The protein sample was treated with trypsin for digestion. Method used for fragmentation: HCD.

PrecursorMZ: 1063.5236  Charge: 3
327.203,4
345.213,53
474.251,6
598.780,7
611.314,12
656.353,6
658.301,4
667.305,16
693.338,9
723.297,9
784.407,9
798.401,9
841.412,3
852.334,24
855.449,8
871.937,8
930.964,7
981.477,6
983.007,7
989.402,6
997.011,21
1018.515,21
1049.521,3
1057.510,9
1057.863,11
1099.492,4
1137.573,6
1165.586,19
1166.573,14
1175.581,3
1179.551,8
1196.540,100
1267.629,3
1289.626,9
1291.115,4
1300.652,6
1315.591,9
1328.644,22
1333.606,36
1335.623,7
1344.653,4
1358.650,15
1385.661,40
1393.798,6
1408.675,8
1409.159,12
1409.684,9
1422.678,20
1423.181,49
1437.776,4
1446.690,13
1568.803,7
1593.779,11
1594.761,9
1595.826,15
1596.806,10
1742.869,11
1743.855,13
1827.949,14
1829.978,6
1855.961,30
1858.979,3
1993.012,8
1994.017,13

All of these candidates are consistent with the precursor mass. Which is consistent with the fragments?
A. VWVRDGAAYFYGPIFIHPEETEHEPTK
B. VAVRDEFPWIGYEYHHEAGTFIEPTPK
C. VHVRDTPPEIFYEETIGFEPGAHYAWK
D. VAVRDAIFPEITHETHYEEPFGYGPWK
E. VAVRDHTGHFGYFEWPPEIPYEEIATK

VWVRDGAAYFYGPIFIHPEETEHEPTK, option A.

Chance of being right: 99%
Peaks accounted for: y3-H2O = 327.203 | y3 = 345.213 | y4 = 474.251 | y10++ = 598.780 | y5 = 611.314 | b5 = 656.353 | y11-H2O++ = 658.301 | y11++ = 667.305 | b12++ = 693.338 | int(PEETEH) = 723.297 | b7 = 784.407 | b14++ = 798.401 | y7 = 841.412 | b8 = 855.449 | b15++ = 871.937 | y16++ = 930.964 | b17++ = 997.011 | b9 = 1018.515 | prec-H2O+++ = 1057.510 | prec-NH3+++ = 1057.863 | y9 = 1099.492 | b10 = 1165.586 | y10 = 1196.540 | b22++ = 1289.626 | a11 = 1300.652 | y11-H2O = 1315.591 | b11 = 1328.644 | y11 = 1333.606 | b12 = 1385.661 | b24++ = 1422.678 | b24++ iso1 = 1423.181 | y12 = 1446.690 | y13 = 1593.779 | b14 = 1595.826 | b15 = 1742.869 | b16 = 1855.961 | b17 = 1993.012 | b17 iso1 = 1994.017